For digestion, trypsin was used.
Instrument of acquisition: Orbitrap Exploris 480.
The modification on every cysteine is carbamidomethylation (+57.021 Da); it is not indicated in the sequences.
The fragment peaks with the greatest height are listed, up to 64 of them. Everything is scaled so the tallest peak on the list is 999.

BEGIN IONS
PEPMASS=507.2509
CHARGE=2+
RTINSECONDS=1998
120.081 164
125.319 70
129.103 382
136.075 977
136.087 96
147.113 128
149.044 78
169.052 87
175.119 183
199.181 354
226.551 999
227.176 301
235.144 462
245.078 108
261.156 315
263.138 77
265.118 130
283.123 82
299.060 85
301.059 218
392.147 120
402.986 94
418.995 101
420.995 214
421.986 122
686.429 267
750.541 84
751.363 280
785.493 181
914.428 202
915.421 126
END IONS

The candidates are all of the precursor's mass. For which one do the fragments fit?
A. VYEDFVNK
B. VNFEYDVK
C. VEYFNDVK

A fits best. Matches (b and y ions) = 5 for A, 2 for B and 2 for C.

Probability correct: 0.95
Annotated peaks: {"136.075": "Y immonium", "235.144": "a2", "129.103": "y1-H2O", "261.156": "y2", "751.363": "y6", "914.428": "y7", "120.081": "F immonium", "147.113": "y1", "392.147": "internal-EDF", "263.138": "b2"}